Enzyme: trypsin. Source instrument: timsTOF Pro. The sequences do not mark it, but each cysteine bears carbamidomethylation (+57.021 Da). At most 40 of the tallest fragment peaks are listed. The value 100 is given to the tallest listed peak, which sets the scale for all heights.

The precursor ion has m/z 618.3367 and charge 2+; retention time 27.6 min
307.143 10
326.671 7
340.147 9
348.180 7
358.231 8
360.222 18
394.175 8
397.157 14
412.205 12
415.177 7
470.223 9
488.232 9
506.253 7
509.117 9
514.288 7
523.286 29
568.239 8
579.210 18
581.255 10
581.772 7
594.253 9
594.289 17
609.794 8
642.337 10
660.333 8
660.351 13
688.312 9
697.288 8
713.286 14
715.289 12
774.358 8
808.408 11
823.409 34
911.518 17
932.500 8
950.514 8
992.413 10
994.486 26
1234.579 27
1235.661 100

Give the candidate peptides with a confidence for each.
KLGETLSLSCK
Reliability: near certain, 99%
Other possibilities: n/a

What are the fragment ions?
precursor	1235.66
y9	994.49
y5	594.29
b9-H2O	911.52
y2	307.14
y3	394.18
Apparently also in the isolation window: GDEIYHYNVK (2+), giving y3 360.22, y4 523.29, y6 823.41, b8 992.41